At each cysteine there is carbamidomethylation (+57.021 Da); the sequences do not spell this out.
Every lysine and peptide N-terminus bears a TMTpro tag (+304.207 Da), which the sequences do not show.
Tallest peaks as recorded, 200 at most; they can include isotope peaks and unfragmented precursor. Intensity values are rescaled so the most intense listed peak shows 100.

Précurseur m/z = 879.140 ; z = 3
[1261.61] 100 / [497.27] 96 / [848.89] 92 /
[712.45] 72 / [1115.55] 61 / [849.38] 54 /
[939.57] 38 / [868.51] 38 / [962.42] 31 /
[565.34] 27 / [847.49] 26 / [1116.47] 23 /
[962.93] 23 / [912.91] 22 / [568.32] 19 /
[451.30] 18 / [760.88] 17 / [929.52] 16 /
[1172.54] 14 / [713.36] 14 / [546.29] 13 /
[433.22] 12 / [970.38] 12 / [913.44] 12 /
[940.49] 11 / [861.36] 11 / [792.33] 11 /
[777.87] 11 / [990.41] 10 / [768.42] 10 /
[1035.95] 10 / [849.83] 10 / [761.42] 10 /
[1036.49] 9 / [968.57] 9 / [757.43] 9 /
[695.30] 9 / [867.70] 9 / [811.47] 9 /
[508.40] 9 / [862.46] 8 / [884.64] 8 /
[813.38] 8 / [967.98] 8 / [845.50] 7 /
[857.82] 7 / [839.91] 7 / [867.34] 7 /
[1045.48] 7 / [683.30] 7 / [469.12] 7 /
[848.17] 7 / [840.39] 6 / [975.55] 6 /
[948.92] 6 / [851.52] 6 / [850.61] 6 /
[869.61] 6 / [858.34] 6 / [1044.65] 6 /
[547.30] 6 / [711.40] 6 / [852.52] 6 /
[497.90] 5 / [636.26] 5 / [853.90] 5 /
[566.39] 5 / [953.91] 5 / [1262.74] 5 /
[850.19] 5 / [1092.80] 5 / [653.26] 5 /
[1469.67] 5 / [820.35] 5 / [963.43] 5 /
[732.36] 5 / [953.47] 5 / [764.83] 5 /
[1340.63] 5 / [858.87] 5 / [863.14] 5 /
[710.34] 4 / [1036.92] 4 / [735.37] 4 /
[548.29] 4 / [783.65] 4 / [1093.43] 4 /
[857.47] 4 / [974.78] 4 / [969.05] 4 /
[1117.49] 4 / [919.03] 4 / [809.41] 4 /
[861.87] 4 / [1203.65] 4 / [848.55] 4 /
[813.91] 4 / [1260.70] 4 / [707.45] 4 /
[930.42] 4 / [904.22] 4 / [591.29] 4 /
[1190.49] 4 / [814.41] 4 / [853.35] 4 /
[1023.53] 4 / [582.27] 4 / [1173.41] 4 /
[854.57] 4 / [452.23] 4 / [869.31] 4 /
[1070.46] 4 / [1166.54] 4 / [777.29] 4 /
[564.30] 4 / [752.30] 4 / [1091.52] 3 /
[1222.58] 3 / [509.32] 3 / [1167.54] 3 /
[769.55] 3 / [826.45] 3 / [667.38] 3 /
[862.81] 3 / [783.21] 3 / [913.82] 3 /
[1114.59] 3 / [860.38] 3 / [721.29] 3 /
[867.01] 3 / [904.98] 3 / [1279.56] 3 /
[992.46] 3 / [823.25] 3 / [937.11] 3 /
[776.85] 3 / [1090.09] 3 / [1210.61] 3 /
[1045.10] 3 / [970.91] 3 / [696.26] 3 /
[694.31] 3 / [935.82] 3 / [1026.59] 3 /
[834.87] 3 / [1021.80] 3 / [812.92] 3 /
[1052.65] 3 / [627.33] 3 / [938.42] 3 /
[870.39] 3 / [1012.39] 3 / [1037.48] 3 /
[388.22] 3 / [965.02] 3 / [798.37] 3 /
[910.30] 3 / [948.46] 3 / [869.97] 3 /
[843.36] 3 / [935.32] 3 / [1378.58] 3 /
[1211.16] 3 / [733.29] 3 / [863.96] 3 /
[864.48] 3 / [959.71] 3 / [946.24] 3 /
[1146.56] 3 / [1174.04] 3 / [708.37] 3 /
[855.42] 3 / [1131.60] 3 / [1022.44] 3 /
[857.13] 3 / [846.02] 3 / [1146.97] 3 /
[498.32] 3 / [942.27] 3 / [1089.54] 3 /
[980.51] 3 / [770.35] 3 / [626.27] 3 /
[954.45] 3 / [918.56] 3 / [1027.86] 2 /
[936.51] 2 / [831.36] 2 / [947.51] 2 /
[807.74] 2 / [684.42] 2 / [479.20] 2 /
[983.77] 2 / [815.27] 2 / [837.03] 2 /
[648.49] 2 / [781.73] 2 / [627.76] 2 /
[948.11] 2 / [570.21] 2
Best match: QLPNGDWPQENIAGVFNK
Posterior probability: 0.99
PTMs: only the fixed ones
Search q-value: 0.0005
Source protein: Lanosterol synthase (LSS, P48449)
Taxon: Homo sapiens
Observed mass: 2634.398 Da
Assigned peaks: y1 451.30, y2 565.34, y3 712.45, y4 811.47, y5 868.51, y6 939.57, y7 1052.65, y11^2 760.88, b1 433.22, b2 546.29, b4 757.43, b6 929.52, b7 1115.55, b9 1340.63, b10 1469.67, b11^2 792.33, b12^2 848.89, b14^2 912.91, b15^2 962.42, b16^2 1035.95, y3-NH3 695.30, y1 M+1 452.23, y2 M+1 566.39, y3-NH3 M+1 696.26, y3 M+1 713.36, b6 M+1 930.42, y6 M+1 940.49, b7 M+1 1116.47

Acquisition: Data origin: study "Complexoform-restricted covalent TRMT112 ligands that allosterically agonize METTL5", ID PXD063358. Taxonomy: Homo sapiens. Sample details: strain: Ramos; material: cells; extract: streptavidin enrichment of probe-labelled proteins (protein-directed ABPP); method: TMT multiplex, MS3, Orbitrap; multiplexed conditions: DMSO or competitors FWG-1A, FWG-1B, FWG-2A, FWG-2B (50 µM, 3 h) followed by alkyne probes FWG-3A, FWG-3B, FWG-4A, FWG-4B (10 µM, 1 h); fraction: 08. For digestion, trypsin was used. Precursor fragmentation: CID. Fragment m/z values are accurate only to about 0.5.